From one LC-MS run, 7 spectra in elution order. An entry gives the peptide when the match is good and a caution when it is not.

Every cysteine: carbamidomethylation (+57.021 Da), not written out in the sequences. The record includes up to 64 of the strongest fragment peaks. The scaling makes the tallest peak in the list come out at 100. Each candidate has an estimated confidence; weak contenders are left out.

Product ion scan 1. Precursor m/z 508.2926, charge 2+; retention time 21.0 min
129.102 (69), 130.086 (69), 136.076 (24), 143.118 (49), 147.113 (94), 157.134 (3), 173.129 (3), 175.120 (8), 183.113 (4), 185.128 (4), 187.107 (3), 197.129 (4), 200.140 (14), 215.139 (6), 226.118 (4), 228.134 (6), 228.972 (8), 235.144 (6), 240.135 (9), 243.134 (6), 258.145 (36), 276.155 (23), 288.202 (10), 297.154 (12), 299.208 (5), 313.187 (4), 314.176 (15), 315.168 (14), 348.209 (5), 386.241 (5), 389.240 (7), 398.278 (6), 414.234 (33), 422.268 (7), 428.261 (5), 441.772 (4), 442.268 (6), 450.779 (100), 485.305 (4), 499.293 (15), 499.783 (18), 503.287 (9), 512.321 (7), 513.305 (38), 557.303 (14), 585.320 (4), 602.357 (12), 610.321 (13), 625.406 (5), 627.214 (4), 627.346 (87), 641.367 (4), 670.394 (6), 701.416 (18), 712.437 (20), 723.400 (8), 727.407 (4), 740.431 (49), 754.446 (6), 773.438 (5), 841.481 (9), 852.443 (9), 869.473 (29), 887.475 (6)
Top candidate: not identified

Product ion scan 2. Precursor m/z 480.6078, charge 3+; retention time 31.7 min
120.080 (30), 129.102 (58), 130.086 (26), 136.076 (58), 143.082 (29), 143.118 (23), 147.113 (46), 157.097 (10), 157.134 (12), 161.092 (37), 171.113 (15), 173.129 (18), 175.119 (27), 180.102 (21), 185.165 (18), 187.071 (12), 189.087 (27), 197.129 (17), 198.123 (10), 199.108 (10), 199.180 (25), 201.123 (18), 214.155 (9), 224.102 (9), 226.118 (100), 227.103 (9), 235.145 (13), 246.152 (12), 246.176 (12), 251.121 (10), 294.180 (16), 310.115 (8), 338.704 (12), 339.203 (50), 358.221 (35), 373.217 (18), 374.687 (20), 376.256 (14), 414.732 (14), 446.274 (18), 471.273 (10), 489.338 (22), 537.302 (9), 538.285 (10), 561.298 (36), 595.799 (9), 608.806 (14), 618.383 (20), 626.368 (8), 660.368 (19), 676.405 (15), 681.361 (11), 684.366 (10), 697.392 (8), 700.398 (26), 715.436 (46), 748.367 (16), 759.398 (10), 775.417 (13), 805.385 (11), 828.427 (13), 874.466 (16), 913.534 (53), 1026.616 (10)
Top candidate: STPQIPTPEISK[Methyl]K [90%]
Calculated mass: 1438.8031 Da
Backbone bonds with an ion: 8 of 12
Interpreted peaks: y1 (147.113) | y3 (376.256) | y4 (489.338) | y5 (618.383) | y6 (715.436) | y6^2 (358.221) | y8 (913.534) | y9 (1026.616) | y11^2 (626.368) | b2 (189.087) | y1-H2O (129.102) | y1-NH3 (130.086) | a2 (161.092) | internal-PQI (339.203) | internal-PQIPT (537.302) | internal-PTPEI (538.285)

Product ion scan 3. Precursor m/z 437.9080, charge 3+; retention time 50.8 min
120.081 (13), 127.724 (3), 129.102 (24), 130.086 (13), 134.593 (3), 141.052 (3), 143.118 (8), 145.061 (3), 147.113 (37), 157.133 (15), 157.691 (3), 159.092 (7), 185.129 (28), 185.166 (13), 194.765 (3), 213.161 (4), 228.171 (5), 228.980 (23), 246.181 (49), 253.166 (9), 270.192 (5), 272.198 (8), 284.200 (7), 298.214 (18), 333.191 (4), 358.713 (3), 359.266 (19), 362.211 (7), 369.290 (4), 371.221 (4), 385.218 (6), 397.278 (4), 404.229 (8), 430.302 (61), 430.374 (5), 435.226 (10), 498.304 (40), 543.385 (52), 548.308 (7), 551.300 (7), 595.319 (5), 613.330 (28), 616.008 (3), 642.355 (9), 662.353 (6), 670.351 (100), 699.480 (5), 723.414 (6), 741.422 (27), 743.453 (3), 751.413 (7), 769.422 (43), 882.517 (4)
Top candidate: K[Methyl]YEINVFAWK [35%]
Interpreted peaks: y1 (147.113) | y2 (333.191) | y3 (404.229) | y4 (551.300) | b3 (435.226) | b4 (548.308) | b5 (662.353) | y1-H2O (129.102) | y1-NH3 (130.086) | Imm-F (120.081) | Imm-W (159.092)

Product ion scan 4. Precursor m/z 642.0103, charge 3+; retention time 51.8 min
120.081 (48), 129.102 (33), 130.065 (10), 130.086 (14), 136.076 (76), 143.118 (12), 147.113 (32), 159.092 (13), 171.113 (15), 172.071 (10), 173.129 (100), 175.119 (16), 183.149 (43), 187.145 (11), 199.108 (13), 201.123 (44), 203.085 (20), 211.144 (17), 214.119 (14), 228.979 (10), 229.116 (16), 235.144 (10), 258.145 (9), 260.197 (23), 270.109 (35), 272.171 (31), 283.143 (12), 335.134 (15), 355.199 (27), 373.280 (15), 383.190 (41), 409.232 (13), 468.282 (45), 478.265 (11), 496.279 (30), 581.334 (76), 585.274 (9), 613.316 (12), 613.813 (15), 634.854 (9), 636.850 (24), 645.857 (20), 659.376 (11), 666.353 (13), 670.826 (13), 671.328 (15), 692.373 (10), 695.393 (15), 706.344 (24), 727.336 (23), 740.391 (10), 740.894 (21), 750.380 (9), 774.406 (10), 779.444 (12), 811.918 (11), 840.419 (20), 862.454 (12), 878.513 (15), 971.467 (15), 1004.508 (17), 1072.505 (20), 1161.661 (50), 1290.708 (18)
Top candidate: SLGNYVEPSVVIEK[Methyl]YGR [65%] / SLGNYVEPSVVIE[Methyl]KYGR [20%]
The doubt is over which residue is modified.
Interpreted peaks (first sequence): y1 (175.119) | y5 (666.353) | y6 (779.444) | y7 (878.513) | y10 (1161.661) | y10^2 (581.334) | y11 (1290.708) | y11^2 (645.857) | y12^2 (695.393) | y15^2 (862.454) | b2 (201.123) | b3 (258.145) | y11-H2O^2 (636.850) | a2 (173.129) | internal-GNY (335.134) | Imm-Y (136.076)

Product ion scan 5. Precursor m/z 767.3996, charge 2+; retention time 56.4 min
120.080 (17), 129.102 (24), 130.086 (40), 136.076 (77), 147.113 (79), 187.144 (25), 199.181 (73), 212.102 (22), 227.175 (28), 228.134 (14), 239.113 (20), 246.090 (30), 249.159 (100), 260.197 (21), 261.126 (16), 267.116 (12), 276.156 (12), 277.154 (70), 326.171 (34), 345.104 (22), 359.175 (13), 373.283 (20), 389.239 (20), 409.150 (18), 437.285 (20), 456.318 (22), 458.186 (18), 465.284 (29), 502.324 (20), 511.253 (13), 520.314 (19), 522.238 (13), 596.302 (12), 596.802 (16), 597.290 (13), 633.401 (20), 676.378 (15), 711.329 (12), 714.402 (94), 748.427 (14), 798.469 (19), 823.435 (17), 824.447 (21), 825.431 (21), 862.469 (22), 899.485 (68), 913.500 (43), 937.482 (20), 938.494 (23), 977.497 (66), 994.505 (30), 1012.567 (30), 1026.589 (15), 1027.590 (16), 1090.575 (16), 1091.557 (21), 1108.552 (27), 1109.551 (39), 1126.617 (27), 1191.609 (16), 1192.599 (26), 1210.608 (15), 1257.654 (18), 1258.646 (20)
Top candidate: no peptide assigned

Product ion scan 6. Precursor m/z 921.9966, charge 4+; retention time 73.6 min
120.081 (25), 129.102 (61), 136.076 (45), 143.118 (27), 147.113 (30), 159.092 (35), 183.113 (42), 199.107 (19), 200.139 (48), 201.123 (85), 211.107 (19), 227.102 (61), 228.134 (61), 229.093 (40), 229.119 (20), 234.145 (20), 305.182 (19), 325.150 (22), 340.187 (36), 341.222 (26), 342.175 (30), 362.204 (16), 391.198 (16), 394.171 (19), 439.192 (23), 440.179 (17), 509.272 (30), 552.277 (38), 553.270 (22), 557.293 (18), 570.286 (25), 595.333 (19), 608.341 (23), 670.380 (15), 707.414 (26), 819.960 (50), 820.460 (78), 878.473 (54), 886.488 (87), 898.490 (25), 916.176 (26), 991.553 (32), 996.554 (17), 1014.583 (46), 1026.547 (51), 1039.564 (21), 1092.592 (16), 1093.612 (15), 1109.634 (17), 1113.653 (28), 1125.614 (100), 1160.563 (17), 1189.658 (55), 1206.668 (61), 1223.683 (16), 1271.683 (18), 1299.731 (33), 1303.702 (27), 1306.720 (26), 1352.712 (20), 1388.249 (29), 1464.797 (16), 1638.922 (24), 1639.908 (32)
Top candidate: EVNNLINIYAEPELK[Methyl]EKWAINPTLGNVVFGSAK [35%] / EVNNLINIYAEPELKEK[Methyl]WAINPTLGNVVFGSAK [35%] / EVNNLINIYAEPELKE[Methyl]KWAINPTLGNVVFGSAK [10%]
The doubt is over which residue is modified.
Interpreted peaks (first sequence): y1 (147.113) | y3 (305.182) | y4 (362.204) | y5 (509.272) | y6 (608.341) | y7 (707.414) | y9 (878.473) | y10 (991.553) | y11 (1092.592) | y12 (1189.658) | y12^2 (595.333) | y13 (1303.702) | y20^2 (1093.612) | y22^2 (1206.668) | y24^2 (1306.720) | y25^2 (1388.249) | b2 (229.119) | b5 (570.286) | b27^3 (1026.547) | y1-H2O (129.102) | y2-H2O (200.139) | b2-H2O (211.107) | b3-H2O (325.150) | b4-H2O (439.192) | b4-NH3 (440.179) | b5-H2O (552.277) | a2 (201.123) | internal-PT (199.107) | internal-EP (227.102) | internal-NL (228.134) | internal-NN (229.093) | internal-PEL (340.187) | internal-NNL (342.175) | internal-NIY (391.198) | Imm-F (120.081) | Imm-Y (136.076) | Imm-W (159.092)

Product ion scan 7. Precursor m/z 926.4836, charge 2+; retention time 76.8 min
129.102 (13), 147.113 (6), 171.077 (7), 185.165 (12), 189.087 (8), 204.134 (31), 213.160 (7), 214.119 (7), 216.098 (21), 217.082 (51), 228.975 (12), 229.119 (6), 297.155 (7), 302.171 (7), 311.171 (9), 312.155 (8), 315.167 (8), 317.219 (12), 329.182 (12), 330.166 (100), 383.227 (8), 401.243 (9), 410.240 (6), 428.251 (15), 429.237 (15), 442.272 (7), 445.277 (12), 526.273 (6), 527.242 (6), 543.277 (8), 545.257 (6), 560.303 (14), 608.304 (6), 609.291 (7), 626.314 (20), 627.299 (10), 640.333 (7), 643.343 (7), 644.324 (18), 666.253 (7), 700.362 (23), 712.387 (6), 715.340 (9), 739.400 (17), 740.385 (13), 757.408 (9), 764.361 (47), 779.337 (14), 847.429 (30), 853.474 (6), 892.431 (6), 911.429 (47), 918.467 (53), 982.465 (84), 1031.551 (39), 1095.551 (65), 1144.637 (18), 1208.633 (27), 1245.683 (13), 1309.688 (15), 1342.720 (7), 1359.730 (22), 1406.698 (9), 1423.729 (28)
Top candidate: TDLIN[Deamidated]TLIAFGMDQIGK as its M+1 isotope [85%]
Calculated mass: 1849.9496 Da
Backbone bonds with an ion: 7 of 16
Interpreted peaks: y1 (147.113) | y2 (204.134) | y3 (317.219) | y4 (445.277) | y5 (560.303) | b2 (217.082) | b3 (330.166) | b13 (1406.698) | y1-H2O (129.102) | y4-NH3 (428.251) | y5-NH3 (543.277) | b3-H2O (312.155) | a2 (189.087) | a3 (302.171)

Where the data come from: The protease here was trypsin. Tandem mass spectra were obtained on Orbitrap Exploris 480 by means of HCD fragmentation.